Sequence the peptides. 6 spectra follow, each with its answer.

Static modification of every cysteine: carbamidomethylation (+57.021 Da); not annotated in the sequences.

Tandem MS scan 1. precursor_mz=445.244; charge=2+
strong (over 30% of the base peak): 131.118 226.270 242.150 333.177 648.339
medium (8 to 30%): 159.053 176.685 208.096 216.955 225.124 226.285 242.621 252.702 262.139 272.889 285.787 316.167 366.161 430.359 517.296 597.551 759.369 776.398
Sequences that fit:
  LQMAIADK (confidence 99%)
Modified residues: none | Formula: C38H68N10O12S
Marked peaks: 225.124 = b2-NH3 | 242.150 = b2 | 262.139 = y2 | 316.167 = int(MAI) | 333.177 = y3 | 517.296 = y5 | 648.339 = y6 | 759.369 = y7-NH3 | 776.398 = y7

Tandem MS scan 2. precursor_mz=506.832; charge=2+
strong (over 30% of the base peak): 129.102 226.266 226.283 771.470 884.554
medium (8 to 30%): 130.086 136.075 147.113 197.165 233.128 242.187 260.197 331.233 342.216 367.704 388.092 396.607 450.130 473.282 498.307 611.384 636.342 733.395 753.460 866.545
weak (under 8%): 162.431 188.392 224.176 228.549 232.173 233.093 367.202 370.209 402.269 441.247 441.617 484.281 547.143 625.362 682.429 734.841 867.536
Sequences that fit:
  KLGAQIAALK (confidence 90%)
Modified residues: none | Formula: C46H85N13O12 | Protein: Uncharacterized protein (CHLRE_09g417200v5, A8J538)
Marked peaks: 129.102 = y1-H2O | 130.086 = y1-NH3 | 147.113 = y1 | 224.176 = b2-H2O | 242.187 = b2 | 260.197 = y2 | 331.233 = y3 | 370.209 = int(LGAQ) | 402.269 = y4 | 498.307 = b5 | 611.384 = b6 | 682.429 = b7 | 753.460 = b8 | 771.470 = y8 | 866.545 = b9 | 867.536 = y9-NH3 | 884.554 = y9

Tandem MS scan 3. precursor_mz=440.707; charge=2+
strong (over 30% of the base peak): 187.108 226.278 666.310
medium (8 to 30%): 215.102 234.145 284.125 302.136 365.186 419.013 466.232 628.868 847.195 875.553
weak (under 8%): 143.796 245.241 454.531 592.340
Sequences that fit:
  DVAETMSK (confidence 99%)
Modified residues: none | Formula: C35H61N9O15S | Protein: Prohibitin (CHLRE_12g519350v5, A8J633)
Marked peaks: 187.108 = a2 | 215.102 = b2 | 234.145 = y2 | 284.125 = int(AET-H2O) | 302.136 = int(AET) | 365.186 = y3 | 466.232 = y4 | 666.310 = y6

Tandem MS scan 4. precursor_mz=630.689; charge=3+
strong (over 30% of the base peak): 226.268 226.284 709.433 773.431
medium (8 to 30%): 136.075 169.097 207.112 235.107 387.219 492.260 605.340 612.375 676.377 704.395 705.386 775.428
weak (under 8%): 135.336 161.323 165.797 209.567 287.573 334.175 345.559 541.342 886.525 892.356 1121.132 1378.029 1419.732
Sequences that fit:
  YAVVSALAASALPALVM(+15.99)AR (confidence 99%)
Modified residues: oxidation on M17 | Formula: C85H144N22O24S | Protein: Large ribosomal subunit protein uL4 C-terminal domain-containing protein (CHLRE_09g397697v5, A8J0I0)
Marked peaks: 136.075 = immonium Y | 169.097 = int(PA) | 207.112 = a2 | 235.107 = b2 | 334.175 = b3 | 387.219 = y7++ | 492.260 = y4 | 541.342 = y5-CH4SO | 605.340 = y5 | 676.377 = y6 | 704.395 = b7 | 709.433 = y7-CH4SO | 773.431 = y7 | 775.428 = b8 | 886.525 = y8

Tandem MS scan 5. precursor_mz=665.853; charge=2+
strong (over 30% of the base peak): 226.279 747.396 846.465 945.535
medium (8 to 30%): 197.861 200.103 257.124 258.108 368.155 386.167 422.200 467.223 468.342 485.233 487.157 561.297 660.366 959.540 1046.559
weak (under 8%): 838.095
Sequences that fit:
  EGAQVVSVVESAR (confidence 99%)
Modified residues: none | Formula: C55H95N17O21 | Protein: Uncharacterized protein (CHLRE_12g532050v5, A0A2K3D4W4)
Marked peaks: 200.103 = int(AQ) | 257.124 = int(GAQ) | 258.108 = b3 | 368.155 = b4-H2O | 386.167 = b4 | 467.223 = b5-H2O | 485.233 = b5 | 561.297 = y5 | 660.366 = y6 | 747.396 = y7 | 846.465 = y8 | 945.535 = y9

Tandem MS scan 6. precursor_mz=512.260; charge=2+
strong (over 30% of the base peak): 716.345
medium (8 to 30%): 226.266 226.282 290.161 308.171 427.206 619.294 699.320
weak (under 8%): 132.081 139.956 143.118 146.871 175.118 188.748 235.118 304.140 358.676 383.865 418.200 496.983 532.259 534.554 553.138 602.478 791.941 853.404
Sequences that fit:
  GIHPSHYGR (confidence 99%)
Modified residues: none | Formula: C45H66N16O12 | Protein: DNA-directed RNA polymerase subunit beta N-terminal section (rpoB1, Q8HTL6)
Marked peaks: 143.118 = a2 | 175.118 = y1 | 235.118 = int(HP) | 290.161 = b3-H2O | 308.171 = b3 | 358.676 = y6++ | 418.200 = y7-H2O++ | 427.206 = y7++ | 532.259 = y4 | 619.294 = y5 | 699.320 = y6-NH3 | 716.345 = y6 | 853.404 = y7

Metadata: The study's record names Synechocystis sp. PCC 6803 and Chlamydomonas reinhardtii. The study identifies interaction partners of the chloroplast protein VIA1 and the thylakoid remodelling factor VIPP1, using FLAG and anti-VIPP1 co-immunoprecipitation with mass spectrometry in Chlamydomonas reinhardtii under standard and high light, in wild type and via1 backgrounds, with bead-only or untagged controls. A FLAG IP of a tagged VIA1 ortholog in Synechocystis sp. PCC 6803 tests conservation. Proteolytic enzyme: trypsin. Spectra were acquired by HCD fragmentation.